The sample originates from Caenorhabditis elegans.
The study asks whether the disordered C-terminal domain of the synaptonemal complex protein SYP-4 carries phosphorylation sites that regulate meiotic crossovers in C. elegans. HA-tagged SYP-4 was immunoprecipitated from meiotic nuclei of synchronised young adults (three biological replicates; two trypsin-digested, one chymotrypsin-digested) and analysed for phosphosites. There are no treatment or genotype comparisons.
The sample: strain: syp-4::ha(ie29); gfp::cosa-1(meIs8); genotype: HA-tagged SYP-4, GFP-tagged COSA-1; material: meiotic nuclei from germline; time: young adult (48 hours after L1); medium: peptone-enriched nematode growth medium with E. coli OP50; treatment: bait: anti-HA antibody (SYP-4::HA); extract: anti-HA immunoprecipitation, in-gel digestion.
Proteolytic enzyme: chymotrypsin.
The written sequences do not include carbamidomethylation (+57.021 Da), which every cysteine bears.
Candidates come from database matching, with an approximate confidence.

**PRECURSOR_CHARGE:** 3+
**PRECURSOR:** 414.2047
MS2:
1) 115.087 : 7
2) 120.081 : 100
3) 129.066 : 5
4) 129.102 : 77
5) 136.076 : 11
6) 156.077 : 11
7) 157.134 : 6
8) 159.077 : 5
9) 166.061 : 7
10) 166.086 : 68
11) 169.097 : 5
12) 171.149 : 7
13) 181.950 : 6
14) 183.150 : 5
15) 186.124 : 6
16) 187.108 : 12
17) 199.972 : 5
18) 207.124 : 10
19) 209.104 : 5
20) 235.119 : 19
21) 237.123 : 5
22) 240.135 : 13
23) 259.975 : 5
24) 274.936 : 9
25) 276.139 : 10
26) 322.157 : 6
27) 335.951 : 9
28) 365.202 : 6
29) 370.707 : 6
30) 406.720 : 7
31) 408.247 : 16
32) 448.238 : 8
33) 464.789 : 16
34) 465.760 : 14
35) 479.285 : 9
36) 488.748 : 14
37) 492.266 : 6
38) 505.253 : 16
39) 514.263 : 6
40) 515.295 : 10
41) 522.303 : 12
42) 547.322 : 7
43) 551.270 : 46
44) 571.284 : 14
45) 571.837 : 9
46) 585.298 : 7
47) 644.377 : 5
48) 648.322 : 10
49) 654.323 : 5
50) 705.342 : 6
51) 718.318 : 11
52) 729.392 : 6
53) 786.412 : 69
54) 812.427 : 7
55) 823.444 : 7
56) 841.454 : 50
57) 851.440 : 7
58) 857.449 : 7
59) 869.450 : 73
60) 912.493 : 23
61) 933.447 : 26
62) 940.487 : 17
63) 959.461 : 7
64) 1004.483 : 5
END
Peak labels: y1 = 166.09, y2 = 237.12, b6 = 729.39, b6^2+ = 365.20, b7 = 786.41, b8 = 933.45, b9 = 1004.48, b8-CH4SO = 869.45, b9-CH4SO = 940.49, int(DRLE) = 514.26, imm(F) = 120.08
Peptide candidates:
  SKDRLEGM[+15.9949]AAF, probability 99%
Mods: oxidation on M8 | Calculated monoisotopic mass: 1239.5918 Da | Precursor mass error: +0.4 ppm | Share of listed intensity explained: 38% | Bond coverage: 5 of 10 | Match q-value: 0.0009 | Protein match: Enoyl-CoA hydratase, mitochondrial (ech-5, O45106) | Precursor neutral mass: 1239.592 Da